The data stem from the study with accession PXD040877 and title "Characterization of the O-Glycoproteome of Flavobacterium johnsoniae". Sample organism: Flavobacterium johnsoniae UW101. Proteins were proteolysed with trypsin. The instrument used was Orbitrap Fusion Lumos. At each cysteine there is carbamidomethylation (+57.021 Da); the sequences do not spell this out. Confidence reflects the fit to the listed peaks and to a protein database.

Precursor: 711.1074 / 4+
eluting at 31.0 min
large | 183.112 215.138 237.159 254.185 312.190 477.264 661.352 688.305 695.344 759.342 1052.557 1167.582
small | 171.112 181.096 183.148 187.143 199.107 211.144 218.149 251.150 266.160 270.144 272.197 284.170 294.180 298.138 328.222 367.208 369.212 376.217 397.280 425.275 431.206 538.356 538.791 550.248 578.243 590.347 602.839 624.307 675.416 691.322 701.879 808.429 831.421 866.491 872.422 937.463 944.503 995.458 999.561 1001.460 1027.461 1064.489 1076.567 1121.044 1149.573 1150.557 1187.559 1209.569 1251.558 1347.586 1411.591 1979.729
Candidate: IPTLILHGTQDKICSYELAEQM[+15.9949]HK
Confidence: very high, 99%
Modified residues: oxidation on M22
Chemical formula: C124H201N33O39S2
Share of listed intensity explained: 35%
Bond coverage: 13 of 23
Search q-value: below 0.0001
Protein match: Alpha/beta hydrolase fold protein (Fjoh_3736, A5FDH2)
Fragment matches: 183.148 (a2), 211.144 (b2), 266.160 (y2-H2O), 284.170 (y2), 294.180 (b3-H2O), 312.190 (b3), 328.222 (int. TLI), 367.208 (y3-CH4SO), 397.280 (a4), 425.275 (b4), 431.206 (y3), 538.356 (b5), 624.307 (y5-CH4SO), 675.416 (int. PTLILH), 688.305 (y5), 695.344 (y6-CH4SO), 759.342 (y6), 808.429 (y7-CH4SO), 872.422 (y7), 937.463 (y8-CH4SO), 1001.460 (y8), 1027.461 (y17 2+), 1187.559 (y10-CH4SO), 1251.558 (y10), 1347.586 (y11-CH4SO), 1411.591 (y11)